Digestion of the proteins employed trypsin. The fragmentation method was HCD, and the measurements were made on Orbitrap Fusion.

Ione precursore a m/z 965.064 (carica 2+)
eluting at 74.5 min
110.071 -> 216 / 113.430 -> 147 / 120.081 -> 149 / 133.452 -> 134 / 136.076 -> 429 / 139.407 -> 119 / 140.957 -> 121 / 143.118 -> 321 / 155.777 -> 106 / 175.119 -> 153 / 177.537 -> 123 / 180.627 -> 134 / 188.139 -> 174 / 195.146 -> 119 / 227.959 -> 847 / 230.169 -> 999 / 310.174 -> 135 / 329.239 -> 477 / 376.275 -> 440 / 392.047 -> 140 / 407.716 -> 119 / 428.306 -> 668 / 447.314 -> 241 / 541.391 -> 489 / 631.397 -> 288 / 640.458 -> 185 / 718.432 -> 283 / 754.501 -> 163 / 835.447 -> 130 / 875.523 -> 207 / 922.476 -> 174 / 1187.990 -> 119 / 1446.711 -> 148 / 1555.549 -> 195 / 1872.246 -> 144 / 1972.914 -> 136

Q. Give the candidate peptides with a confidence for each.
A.
1) [TMT6plex]-VVIVNWDGVSPSAK[TMT6plex] (high)

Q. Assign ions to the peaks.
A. 230.169 [tag ion], 329.239 [b1], 376.275 [y1], 428.306 [b2], 447.314 [y2], 541.391 [b3], 631.397 [y4], 640.458 [b4], 718.432 [y5], 754.501 [b5]